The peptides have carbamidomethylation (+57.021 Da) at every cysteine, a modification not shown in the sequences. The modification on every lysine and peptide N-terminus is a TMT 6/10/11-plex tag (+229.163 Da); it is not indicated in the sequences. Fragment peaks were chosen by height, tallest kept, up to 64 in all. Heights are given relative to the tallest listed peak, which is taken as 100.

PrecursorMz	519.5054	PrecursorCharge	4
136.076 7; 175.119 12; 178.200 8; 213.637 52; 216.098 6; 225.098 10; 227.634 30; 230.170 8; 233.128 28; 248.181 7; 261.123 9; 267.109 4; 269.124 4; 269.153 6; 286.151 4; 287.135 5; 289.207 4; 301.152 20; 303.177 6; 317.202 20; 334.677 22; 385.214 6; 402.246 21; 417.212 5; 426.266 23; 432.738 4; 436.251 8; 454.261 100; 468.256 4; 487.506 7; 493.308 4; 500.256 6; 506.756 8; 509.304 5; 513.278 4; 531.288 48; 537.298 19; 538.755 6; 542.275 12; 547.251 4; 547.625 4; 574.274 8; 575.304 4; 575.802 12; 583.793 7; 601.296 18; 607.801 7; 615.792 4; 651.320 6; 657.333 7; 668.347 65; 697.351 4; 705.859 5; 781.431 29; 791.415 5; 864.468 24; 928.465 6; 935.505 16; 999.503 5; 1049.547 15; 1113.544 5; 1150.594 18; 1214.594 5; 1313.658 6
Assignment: SHM[+15.9949]PYTNAM[+15.9949]IHEVQR (very high)
Mods: oxidation on M3 and oxidation on M9
Chemical formula: C85[13C]4H140N25[15N]O27S2
Calculated monoisotopic mass: 2073.9927 Da
Error: -0.1 ppm
Bonds covered: 13 of 14
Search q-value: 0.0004
Protein's organism: Mus musculus
Measured neutral mass: 2073.992 Da
Stretches of unproven order: P4-Y5
Annotated peaks:
136.076 7 = imm. Y; 175.119 12 = y1; 178.200 8 = none; 213.637 52 = none; 216.098 6 = internal-TN; 225.098 10 = none; 227.634 30 = b2 2+; 230.170 8 = cleaved tag; 233.128 28 = internal-PY-CO; 248.181 7 = none; 261.123 9 = internal-PY; 267.109 4 = internal-HE; 269.124 4 = internal-TNA-H2O; 269.153 6 = none; 286.151 4 = y2-NH3; 287.135 5 = internal-TNA; 289.207 4 = a1; 301.152 20 = b3 2+; 303.177 6 = y2; 317.202 20 = b1; 334.677 22 = y5 2+; 385.214 6 = none; 402.246 21 = y3; 417.212 5 = none; 426.266 23 = a2; 432.738 4 = none; 436.251 8 = b2-H2O; 454.261 100 = b2; 468.256 4 = y8-CH4SO 2+; 487.506 7 = none; 493.308 4 = none; 500.256 6 = y8 2+; 506.756 8 = none; 509.304 5 = none; 513.278 4 = y4-H2O; 531.288 48 = y4; 537.298 19 = b3-CH4SO; 538.755 6 = b7 2+; 542.275 12 = none; 547.251 4 = internal-PYTNA; 547.625 4 = none; 574.274 8 = b8 2+; 575.304 4 = none; 575.802 12 = y10-CH4SO 2+; 583.793 7 = none; 601.296 18 = b3; 607.801 7 = y10 2+; 615.792 4 = none; 651.320 6 = y5-NH3; 657.333 7 = none; 668.347 65 = y5; 697.351 4 = none; 705.859 5 = none; 781.431 29 = y6; 791.415 5 = none; 864.468 24 = y7-CH4SO; 928.465 6 = y7; 935.505 16 = y8-CH4SO; 999.503 5 = y8; 1049.547 15 = y9-CH4SO; 1113.544 5 = y9; 1150.594 18 = y10-CH4SO; 1214.594 5 = y10; 1313.658 6 = y11-CH4SO

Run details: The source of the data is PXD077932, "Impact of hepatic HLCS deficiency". The sample was obtained from Mus musculus. Sample conditions: run type: fraction series; material: liver; genotype: Hlcs floxed; time: 24 h fasted; tmt mix: eGFP-injected control and iCre-injected Hlcs liver knockout; fraction: 23. Proteins were digested with trypsin. Instrument used: Orbitrap Fusion Lumos. Fragmentation used: HCD.